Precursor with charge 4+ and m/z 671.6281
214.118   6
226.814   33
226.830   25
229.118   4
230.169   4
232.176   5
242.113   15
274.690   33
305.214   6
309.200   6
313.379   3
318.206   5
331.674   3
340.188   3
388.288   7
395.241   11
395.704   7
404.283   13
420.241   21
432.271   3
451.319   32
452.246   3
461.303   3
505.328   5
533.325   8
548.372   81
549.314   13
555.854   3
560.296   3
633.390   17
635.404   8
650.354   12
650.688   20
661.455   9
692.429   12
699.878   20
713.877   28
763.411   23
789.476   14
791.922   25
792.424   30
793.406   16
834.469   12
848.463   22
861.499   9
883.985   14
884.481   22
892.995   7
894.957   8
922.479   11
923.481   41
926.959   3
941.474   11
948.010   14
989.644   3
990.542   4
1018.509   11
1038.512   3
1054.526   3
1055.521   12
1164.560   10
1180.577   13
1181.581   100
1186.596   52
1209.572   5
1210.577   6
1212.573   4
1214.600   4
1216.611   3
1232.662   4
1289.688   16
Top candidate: (tmtpro)-VTQLDEELGHVGLAQPGSPK(tmtpro) (99%)
Modifications: a TMTpro tag on the N-terminus and a TMTpro tag on K20
Formula: C106[13C]14H197N27[15N]4O37
Calculated mass: 2682.4838 Da
Share of listed intensity explained: 46%
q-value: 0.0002
Ion assignments:
- internal PGS, 242.113
- y2++, 274.690
- intact tag, 305.214
- y3-H2O++, 309.200
- y3++, 318.206
- y5++, 395.241
- b1, 404.283
- y1, 451.319
- b2, 505.328
- y2, 548.372
- b3, 633.390
- y3, 635.404
- y4, 692.429
- b10++, 713.877
- b11++, 763.411
- y5, 789.476
- b12++, 791.922
- b12++ isotope, 792.424
- b13++, 848.463
- b5, 861.499
- b14++, 883.985
- b14++ isotope, 884.481
- b15++, 948.010
- b6, 990.542
- b8, 1232.662
- b9, 1289.688

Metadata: Proteins were proteolysed with trypsin. Tandem mass spectra were obtained on Orbitrap Fusion Lumos.